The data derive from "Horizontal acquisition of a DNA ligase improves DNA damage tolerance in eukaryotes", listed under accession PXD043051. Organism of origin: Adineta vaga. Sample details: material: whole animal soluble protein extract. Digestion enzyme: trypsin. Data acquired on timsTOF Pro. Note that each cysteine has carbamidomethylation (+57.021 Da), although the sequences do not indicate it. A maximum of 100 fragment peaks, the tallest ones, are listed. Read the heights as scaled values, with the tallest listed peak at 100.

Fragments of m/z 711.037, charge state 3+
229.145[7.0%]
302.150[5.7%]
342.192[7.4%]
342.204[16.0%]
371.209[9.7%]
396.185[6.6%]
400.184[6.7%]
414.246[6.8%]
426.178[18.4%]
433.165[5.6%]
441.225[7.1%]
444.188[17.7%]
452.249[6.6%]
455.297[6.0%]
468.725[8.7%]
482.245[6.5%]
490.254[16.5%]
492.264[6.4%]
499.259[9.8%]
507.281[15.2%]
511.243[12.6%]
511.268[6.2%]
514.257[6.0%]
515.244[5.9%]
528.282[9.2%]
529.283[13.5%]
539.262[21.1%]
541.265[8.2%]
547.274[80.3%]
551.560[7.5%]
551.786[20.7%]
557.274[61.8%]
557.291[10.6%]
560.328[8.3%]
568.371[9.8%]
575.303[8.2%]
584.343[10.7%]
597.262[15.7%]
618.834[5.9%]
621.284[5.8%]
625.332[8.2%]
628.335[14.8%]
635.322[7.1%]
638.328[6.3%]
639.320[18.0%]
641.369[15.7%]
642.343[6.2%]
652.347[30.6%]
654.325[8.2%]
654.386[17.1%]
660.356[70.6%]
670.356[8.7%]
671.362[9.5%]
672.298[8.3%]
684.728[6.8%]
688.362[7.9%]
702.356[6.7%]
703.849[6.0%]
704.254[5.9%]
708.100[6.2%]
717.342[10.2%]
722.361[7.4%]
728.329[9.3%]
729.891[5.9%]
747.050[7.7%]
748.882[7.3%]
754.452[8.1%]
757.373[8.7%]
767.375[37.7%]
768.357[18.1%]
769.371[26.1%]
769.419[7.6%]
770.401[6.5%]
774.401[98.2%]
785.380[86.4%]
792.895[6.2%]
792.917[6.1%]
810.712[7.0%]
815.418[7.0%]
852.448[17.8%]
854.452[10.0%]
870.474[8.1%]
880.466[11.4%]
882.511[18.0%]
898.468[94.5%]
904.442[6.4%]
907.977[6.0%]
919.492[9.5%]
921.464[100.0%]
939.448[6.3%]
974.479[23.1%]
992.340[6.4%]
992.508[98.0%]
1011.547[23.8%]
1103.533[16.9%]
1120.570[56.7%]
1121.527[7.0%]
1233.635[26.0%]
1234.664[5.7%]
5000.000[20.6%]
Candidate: EQWLIDLLQAFNIGDVEK - 99%
Mods: none | Formula: C98H151N23O30 | Monoisotopic mass: 2130.0997 Da | Matched intensity: 63% | Backbone bonds with an ion: 12 of 17 | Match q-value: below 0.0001
Matched peaks:
490.254: y4
547.274: y5
660.356: y6
774.401: y7
921.464: y8
992.508: y9
1120.570: y10
1233.635: y11
444.188: b3
557.274: b4
670.356: b5
785.380: b6
898.468: b7
1011.547: b8
642.343: y6-H2O
757.373: y7-NH3
904.442: y8-NH3
974.479: y9-H2O
1103.533: y10-NH3
551.786: y10-H2O 2+
426.178: b3-H2O
539.262: b4-H2O
652.347: b5-H2O
767.375: b6-H2O
768.357: b6-NH3
880.466: b7-H2O
870.474: a7
342.204: int(LID)
400.184: int(NIGD)
528.282: int(WLID)